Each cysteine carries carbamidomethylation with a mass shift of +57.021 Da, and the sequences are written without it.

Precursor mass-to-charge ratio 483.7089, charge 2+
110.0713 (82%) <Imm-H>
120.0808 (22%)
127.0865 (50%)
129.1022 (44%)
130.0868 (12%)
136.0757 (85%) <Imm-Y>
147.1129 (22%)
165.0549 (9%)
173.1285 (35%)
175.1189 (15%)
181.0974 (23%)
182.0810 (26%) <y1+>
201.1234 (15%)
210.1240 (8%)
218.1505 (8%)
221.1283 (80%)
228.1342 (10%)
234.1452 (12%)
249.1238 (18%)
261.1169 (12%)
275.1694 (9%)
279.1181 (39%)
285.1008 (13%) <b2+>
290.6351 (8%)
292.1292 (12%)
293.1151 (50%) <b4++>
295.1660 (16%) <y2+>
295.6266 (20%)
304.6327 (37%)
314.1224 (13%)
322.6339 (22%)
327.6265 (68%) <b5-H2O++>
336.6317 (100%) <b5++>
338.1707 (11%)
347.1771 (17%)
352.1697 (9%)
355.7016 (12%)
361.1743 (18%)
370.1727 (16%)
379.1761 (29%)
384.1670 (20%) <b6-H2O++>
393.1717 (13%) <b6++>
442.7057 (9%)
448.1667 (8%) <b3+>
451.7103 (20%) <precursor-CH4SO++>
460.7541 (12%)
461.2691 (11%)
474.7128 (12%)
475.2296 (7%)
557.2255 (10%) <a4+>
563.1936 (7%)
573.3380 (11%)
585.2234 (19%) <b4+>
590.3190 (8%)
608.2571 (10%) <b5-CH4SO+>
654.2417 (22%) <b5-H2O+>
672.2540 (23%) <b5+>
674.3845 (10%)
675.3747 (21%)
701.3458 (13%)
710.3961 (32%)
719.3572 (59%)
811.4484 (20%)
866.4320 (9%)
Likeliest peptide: HM[Oxidation]YHSLY (0.95)
Molecular formula: C44H59N11O12S; Error: -3.4 ppm; Share of listed intensity explained: 39%; Bonds covered: 5 of 6; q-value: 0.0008; Specificity: one end was not made by the enzyme

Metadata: The sample material stems from Scophthalmus maximus. Recorded for this sample: material: liver lipid droplets; time: 48 hours post-injection; treatment: PBS injection (control). The protein sample was treated with trypsin for digestion. The spectra come from Q Exactive HF, and fragmentation was by HCD.